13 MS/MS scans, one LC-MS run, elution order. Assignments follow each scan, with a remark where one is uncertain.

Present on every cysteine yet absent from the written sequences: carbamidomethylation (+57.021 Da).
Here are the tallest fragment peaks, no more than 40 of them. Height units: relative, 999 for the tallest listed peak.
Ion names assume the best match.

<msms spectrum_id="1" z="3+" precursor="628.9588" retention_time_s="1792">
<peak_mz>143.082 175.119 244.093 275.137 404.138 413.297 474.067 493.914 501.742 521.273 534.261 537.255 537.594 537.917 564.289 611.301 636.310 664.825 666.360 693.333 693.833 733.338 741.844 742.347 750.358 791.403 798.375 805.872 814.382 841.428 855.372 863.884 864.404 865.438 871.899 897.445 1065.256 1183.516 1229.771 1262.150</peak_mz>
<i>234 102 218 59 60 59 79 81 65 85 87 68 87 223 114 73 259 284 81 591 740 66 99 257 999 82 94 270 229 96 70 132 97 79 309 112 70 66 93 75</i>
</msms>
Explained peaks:
143.082  b(2)
175.119  y(1)
244.093  int(DQ)
564.289  y(5)
636.310  y(11) 2+
664.825  y(12) 2+
693.333  y(13) 2+
693.833  y(13) 2+ M+1
733.338  y(6)-NH3
741.844  y(14)-NH3 2+
805.872  y(15)-NH3 2+
814.382  y(15) 2+
864.404  y(7)
871.899  y(16) 2+
ID: AADQNGGGGRHNWGQGFR (confident)

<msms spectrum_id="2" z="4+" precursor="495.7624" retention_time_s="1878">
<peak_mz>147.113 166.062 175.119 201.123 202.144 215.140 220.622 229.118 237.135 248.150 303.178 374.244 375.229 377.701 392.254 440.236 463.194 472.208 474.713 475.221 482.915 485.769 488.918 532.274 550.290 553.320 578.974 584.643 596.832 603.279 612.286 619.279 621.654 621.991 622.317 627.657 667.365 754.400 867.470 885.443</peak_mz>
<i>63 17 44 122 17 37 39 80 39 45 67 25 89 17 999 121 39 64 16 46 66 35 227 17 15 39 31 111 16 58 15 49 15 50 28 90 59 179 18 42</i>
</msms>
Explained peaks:
175.119  y(1)
201.123  a(2)
220.622  y(3) 2+
229.118  b(2)
303.178  y(2)
377.701  y(6) 2+
440.236  y(3)
553.320  y(4)
584.643  y(14) 3+
612.286  y(10)-NH3 2+
627.657  y(15) 3+
667.365  y(5)
754.400  y(6)
867.470  y(7)
ID: VEINRKDEEISNLHQR (confident)

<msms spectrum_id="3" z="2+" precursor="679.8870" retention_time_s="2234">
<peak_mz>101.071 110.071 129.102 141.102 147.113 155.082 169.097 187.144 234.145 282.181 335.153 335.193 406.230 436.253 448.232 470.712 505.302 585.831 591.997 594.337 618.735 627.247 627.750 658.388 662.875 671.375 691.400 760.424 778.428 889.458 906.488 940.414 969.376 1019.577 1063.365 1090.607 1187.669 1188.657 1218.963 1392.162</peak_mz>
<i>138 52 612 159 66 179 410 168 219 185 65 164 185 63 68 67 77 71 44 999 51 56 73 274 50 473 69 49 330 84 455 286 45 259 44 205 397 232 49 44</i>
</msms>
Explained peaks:
101.071  Q immonium
129.102  y(1)-H2O
141.102  int(PA-CO)
147.113  y(1)
169.097  int(PA)
234.145  y(2)
282.181  int(PAL)
335.193  y(3)
406.230  y(4)
436.253  b(4)-NH3
505.302  y(5)
585.831  y(12)-NH3 2+
594.337  y(12) 2+
671.375  parent-NH3 2+
691.400  y(7)
760.424  y(8)-H2O
778.428  y(8)
889.458  y(9)-NH3
906.488  y(9)
1019.577  y(10)
1090.607  y(11)
1187.669  y(12)
ID: [Carbamyl]-KPALQSSVVATSK (confident)

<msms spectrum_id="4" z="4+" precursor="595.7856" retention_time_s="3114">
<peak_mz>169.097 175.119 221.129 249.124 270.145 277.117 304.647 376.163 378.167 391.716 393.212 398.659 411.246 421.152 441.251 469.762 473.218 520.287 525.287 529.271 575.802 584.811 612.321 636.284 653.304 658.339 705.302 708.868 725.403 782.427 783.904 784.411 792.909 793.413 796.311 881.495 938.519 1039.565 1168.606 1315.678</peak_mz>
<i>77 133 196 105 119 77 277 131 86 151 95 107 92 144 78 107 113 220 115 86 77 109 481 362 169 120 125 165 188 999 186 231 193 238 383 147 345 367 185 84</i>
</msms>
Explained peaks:
169.097  int(PA)
175.119  y(1)
221.129  int(TF-CO)
249.124  int(TF)
270.145  int(PAT)
277.117  int(FE)
376.163  b(3)
378.167  int(TFE)
391.716  y(7) 2+
398.659  b(6) 2+
411.246  y(3)
421.152  int(CPY)
441.251  y(8) 2+
469.762  y(9) 2+
473.218  b(4)
520.287  y(10) 2+
525.287  y(4)
575.802  y(11)-H2O 2+
584.811  y(11) 2+
612.321  y(5)
636.284  b(5)
658.339  y(12) 2+
708.868  y(13) 2+
725.403  y(6)
782.427  y(7)
783.904  y(15)-H2O 2+
784.411  y(15)-H2O 2+ M+1
792.909  y(15) 2+
793.413  y(15) 2+ M+1
796.311  b(6)
881.495  y(8)
938.519  y(9)
1039.565  y(10)
1168.606  y(11)
1315.678  y(12)
ID: KSCPYCPATFETGVGLSNHVR (confident)

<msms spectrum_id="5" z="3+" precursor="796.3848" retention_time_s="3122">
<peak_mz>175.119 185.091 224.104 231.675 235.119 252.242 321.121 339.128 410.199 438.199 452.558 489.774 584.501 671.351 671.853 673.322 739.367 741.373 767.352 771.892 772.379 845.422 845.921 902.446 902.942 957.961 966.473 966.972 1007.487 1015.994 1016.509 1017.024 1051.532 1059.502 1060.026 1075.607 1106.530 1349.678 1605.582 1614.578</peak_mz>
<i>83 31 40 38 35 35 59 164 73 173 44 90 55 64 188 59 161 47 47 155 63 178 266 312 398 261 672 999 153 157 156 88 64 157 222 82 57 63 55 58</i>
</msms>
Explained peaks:
175.119  y(1)
185.091  int(PS)
235.119  int(PH)
339.128  b(4)-H2O
438.199  b(5)-H2O
489.774  y(7) 2+
671.351  y(10) 2+
771.892  y(12) 2+
845.422  y(13) 2+
845.921  y(13) 2+ M+1
902.446  y(14) 2+
902.942  y(14) 2+ M+1
957.961  y(15)-NH3 2+
966.473  y(15) 2+
966.972  y(15) 2+ M+1
1007.487  y(16)-NH3 2+
ID: DGPSVQNFSNPHEPWNRLHR (probable)

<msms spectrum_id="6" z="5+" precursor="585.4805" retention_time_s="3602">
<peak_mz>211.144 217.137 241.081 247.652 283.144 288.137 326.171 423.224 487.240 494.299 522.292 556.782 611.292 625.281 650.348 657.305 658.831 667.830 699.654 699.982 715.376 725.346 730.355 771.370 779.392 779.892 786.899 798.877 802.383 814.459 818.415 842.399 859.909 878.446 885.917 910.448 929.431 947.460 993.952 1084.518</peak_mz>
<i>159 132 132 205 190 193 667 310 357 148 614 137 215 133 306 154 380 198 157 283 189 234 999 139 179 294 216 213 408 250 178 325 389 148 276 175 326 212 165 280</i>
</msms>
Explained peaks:
288.137  b(3)
326.171  int(PLD)
423.224  int(PLDP)
522.292  int(PLDPV)
611.292  y(10) 2+
650.348  int(PLDPVQ)
658.831  y(11)-H2O 2+
667.830  y(11) 2+
725.346  y(12) 2+
730.355  y(6)-NH3
798.877  y(13) 2+
818.415  y(7)
842.399  y(14) 2+
885.917  y(15) 2+
929.431  y(16) 2+
947.460  y(8)
993.952  y(17) 2+
1084.518  y(9)
ID: GMVPLDPVQESSSFDLHHEATQSHFK (probable)

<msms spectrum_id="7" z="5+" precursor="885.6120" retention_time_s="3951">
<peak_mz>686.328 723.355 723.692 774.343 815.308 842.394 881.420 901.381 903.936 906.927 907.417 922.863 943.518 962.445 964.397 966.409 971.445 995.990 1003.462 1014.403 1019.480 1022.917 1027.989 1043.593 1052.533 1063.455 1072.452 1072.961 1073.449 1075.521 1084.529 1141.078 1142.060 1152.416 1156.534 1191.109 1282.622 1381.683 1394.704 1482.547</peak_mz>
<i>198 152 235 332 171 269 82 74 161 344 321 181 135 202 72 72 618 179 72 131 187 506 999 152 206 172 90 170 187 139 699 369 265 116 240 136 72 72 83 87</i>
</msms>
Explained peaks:
723.355  y(19) 3+
723.692  y(19) 3+ M+1
774.343  y(6)
842.394  y(15) 2+
906.927  y(16) 2+
962.445  y(17)-H2O 2+
971.445  y(17) 2+
995.990  y(18)-CH4SO 2+
1014.403  b(18)-NH3 2+
1019.480  y(18)-NH3 2+
1022.917  b(18) 2+
1027.989  y(18) 2+
1052.533  y(19)-CH4SO 2+
1063.455  b(19)-H2O 2+
1072.452  b(19) 2+
1072.961  b(19) 2+ M+1
1075.521  y(19)-H2O 2+
1084.529  y(19) 2+
1141.078  y(20) 2+
1156.534  y(10)
1381.683  y(12)
ID: LSSQFENSVYKGDDDDEDVIILEENSTPKPAVDHDIDM[Oxidation]K (probable)

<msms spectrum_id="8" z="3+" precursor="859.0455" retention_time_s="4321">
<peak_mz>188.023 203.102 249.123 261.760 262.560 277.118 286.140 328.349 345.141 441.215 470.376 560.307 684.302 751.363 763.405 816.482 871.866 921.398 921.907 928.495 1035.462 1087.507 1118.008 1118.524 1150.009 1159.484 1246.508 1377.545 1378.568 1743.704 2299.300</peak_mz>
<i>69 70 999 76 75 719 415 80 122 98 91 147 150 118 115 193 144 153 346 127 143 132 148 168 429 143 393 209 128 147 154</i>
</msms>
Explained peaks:
249.123  a(2)
277.118  b(2)
345.141  int(TEN)
441.215  y(3)
684.302  y(5)
871.866  y(14) 2+
921.398  y(15) 2+
1118.008  y(19)-CH4SO 2+
1150.009  y(19) 2+
1159.484  y(9)
1246.508  y(10)
1377.545  y(11)
ID: FETENLVVEHMSSCLDQDM[Oxidation]FK (probable)

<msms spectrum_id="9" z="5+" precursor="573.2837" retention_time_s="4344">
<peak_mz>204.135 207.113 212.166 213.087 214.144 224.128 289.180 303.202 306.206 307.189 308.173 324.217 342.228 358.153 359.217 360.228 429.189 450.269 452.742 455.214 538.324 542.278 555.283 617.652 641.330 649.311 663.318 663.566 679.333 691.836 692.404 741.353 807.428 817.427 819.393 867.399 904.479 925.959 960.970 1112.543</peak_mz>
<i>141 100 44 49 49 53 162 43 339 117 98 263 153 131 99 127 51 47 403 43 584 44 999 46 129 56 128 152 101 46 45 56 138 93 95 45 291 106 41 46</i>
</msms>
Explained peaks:
204.135  y(2)
303.202  y(3)
308.173  int(IGH)
358.153  int(GHY)
429.189  int(GHYA)
450.269  y(4)
452.742  y(8) 2+
455.214  int(PDLE)
641.330  b(6)
679.333  y(18) 3+
692.404  y(6)
741.353  y(20) 3+
807.428  y(7)
817.427  y(14) 2+
819.393  y(22) 3+
904.479  y(8)
960.970  y(17) 2+
ID: VIGHYAGEDATDAFRAFHPDLEFVGK (probable)

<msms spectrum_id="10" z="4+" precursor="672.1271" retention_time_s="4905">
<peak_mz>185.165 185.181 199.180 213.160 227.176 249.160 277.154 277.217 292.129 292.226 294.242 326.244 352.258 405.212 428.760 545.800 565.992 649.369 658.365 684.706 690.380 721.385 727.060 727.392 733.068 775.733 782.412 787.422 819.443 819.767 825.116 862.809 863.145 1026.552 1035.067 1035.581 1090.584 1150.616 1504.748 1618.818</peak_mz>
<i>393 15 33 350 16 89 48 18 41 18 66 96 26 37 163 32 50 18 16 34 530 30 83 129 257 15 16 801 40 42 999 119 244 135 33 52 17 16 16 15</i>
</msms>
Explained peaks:
185.165  a(2)
199.180  int(LL-CO)
213.160  b(2)
227.176  int(LL)
249.160  int(LY-CO)
277.154  int(LY)
292.129  int(YQ)
326.244  b(3)
405.212  int(LYQ)
428.760  y(7) 2+
565.992  y(14) 3+
649.369  y(11) 2+
690.380  y(17) 3+
733.068  y(18) 3+
787.422  y(19) 3+
825.116  y(20) 3+
862.809  y(21) 3+
863.145  y(21) 3+ M+1
1026.552  y(17)-NH3 2+
1035.067  y(17) 2+
1090.584  y(18)-NH3 2+
ID: VLLYQPFELRELQAELRQNGLR (probable)

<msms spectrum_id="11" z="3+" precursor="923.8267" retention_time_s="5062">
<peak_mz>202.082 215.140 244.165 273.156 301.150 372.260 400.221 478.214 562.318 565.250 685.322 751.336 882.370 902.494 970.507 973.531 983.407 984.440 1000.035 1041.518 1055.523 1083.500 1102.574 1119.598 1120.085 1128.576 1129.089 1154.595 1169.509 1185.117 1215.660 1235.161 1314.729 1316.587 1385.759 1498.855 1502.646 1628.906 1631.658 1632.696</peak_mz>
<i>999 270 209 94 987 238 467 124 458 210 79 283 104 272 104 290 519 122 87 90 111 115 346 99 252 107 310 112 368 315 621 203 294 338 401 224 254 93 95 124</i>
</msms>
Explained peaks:
202.082  b(2)
244.165  y(2)
273.156  a(3)
301.150  b(3)
372.260  y(3)
400.221  b(4)
902.494  y(9)
973.531  y(10)
1000.035  y(19) 2+
1102.574  y(11)
1128.576  y(21) 2+
1185.117  y(22) 2+
1215.660  y(12)
1314.729  y(13)
1385.759  y(14)
1498.855  y(15)
ID: SNVVIQEEELELAVLEAGSSEAVKPK isolated at M+1 (probable)

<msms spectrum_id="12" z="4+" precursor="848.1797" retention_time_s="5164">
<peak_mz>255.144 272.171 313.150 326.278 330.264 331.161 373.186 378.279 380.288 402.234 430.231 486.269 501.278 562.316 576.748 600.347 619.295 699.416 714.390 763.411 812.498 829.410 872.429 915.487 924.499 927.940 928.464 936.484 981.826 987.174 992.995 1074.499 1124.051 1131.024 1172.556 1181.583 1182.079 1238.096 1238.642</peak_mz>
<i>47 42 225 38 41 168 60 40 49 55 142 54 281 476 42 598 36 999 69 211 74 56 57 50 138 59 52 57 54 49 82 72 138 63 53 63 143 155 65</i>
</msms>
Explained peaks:
255.144  y(2)-NH3
272.171  y(2)
313.150  b(3)-H2O
331.161  b(3)
373.186  int(PQF)
402.234  a(4)
430.231  b(4)
486.269  int(PQFI)
501.278  y(4)
600.347  y(5)
699.416  y(6)
812.498  y(7)
872.429  y(15) 2+
915.487  b(8)
927.940  y(16)-NH3 2+
992.995  y(17) 2+
1124.051  y(19) 2+
1172.556  y(20)-H2O 2+
1238.096  y(21) 2+
ID: TTQVPQFILDDFIQNDRAAECN[Deamidated]IVVTQPR (possible); else TTQVPQFILDDFIQN[Deamidated]DRAAECNIVVTQPR (possible)
The peaks do not settle the modification site.

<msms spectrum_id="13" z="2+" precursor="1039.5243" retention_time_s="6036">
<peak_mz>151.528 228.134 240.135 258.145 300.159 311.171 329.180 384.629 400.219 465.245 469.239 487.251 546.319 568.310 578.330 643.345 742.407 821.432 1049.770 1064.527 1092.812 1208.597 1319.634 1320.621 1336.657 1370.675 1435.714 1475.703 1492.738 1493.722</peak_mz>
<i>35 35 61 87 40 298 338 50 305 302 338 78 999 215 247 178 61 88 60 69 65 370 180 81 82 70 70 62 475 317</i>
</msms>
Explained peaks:
228.134  int(VQ)
240.135  b(2)-H2O
258.145  b(2)
311.171  b(3)-H2O
329.180  b(3)
400.219  b(4)
465.245  y(4)
469.239  b(5)-H2O
487.251  b(5)
568.310  b(6)-H2O
578.330  y(5)
643.345  b(7)
742.407  b(8)
821.432  y(7)
1064.527  y(9)
1208.597  y(11)
1319.634  y(12)-NH3
1336.657  y(12)
1435.714  y(13)
1475.703  y(14)-NH3
1492.738  y(14)
ID: [Carbamyl]-LTAASVGVQGSGWGWLGFNK (confident)

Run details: The sample comes from Homo sapiens. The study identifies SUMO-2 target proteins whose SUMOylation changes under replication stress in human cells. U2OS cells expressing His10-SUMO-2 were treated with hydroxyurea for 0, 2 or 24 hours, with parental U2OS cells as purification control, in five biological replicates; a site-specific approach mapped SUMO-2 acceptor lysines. Recorded for this sample: strain: U2OS; treatment: hydroxyurea; time: 2 h; extract: His10-SUMO-2 conjugate purification (denaturing). The proteins were cleaved with trypsin. The fragmentation method was HCD.